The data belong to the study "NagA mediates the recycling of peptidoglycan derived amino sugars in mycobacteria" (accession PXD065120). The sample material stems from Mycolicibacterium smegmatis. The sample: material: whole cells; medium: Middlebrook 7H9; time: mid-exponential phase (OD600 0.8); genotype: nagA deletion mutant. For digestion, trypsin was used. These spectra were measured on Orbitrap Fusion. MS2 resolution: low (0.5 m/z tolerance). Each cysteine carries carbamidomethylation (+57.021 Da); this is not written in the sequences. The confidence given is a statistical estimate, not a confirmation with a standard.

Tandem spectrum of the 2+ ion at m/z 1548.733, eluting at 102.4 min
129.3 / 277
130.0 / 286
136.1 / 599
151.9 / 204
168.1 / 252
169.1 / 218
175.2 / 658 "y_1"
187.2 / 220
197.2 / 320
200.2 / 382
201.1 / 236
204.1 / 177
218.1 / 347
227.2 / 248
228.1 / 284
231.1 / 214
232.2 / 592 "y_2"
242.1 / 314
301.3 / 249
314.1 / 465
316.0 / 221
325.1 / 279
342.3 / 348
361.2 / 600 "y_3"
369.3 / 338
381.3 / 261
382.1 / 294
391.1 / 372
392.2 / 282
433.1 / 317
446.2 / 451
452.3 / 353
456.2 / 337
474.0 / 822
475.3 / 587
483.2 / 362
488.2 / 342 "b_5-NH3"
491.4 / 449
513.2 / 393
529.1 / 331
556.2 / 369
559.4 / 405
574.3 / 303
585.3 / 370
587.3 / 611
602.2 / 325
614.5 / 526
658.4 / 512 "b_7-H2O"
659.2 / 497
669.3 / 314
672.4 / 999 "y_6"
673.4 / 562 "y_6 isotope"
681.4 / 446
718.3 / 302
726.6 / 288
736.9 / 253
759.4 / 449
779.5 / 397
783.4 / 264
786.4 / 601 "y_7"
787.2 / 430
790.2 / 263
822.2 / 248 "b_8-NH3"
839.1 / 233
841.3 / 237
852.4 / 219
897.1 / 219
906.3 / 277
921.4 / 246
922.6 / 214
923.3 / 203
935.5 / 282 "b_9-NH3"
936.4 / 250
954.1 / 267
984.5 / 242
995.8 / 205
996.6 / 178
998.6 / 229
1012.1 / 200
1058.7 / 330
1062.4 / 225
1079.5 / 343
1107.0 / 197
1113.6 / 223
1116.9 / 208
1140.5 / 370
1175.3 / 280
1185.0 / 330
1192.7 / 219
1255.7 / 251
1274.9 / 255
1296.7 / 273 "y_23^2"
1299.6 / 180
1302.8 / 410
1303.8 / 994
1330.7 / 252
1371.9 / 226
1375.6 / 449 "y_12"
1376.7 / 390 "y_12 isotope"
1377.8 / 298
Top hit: YGQGVGNYLATGTYFEPSLYENPTIEGR (prob. 0.90)
Modifications: none; Molecular formula: C140H202N34O46; From protein: Hydrogenase-2, large subunit (hybC, A0QUM7); Residues: 250-277; Measured neutral mass: 3095.451 Da; Residues whose order the peaks leave open: Y1-V5, G6-E16, P17-E21, P23-I25